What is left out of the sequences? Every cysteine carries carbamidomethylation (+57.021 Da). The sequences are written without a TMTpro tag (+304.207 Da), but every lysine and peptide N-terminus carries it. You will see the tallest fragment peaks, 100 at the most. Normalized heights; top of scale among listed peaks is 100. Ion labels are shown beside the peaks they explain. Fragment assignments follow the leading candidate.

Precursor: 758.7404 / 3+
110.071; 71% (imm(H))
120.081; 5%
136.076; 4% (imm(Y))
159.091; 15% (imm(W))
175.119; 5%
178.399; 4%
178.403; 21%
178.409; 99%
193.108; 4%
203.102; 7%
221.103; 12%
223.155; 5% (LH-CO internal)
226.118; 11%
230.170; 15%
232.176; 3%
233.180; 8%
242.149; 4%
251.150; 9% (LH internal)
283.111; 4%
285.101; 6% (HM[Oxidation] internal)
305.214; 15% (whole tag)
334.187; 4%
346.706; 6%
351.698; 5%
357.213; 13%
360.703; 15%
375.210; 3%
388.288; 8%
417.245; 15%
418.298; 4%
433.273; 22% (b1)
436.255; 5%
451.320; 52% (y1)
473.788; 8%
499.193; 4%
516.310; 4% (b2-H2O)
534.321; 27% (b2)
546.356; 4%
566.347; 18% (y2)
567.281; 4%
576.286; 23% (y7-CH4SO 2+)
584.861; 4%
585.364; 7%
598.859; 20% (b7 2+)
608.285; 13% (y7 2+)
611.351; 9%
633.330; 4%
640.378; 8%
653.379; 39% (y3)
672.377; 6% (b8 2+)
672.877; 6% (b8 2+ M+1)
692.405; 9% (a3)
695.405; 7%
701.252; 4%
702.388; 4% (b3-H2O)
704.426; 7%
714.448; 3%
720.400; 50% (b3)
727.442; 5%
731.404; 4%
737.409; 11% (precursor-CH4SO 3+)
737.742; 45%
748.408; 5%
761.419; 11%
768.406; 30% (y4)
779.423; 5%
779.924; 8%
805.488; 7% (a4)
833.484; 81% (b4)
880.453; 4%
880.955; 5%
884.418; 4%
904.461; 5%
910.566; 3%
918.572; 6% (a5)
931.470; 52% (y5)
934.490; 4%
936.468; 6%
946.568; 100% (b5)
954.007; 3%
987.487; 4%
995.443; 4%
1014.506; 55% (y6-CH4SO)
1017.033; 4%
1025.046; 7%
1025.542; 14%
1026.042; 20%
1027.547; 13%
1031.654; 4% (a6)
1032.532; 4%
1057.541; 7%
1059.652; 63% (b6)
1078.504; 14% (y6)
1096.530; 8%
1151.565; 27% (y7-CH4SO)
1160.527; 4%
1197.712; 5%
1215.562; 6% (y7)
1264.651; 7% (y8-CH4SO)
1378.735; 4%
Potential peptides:
#1 QTWLLLHM[Oxidation]YDSDK [99%]
Formula: C91[13C]14H162N20[15N]4O29S
Calculated monoisotopic mass: 2273.2011 Da
Mass error: -0.8 ppm
Species: Homo sapiens
Neutral mass: 2273.199 Da

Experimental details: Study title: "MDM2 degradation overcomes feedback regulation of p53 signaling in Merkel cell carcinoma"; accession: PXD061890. The biological source of the sample is Homo sapiens. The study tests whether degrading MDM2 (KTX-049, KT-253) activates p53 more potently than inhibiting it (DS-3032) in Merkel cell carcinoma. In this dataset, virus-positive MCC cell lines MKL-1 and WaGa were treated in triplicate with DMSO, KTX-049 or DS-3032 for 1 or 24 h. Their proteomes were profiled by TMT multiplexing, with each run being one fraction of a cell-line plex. Digestion was done with trypsin. Mass spectrometer: Orbitrap Fusion Lumos. Fragmentation method: HCD.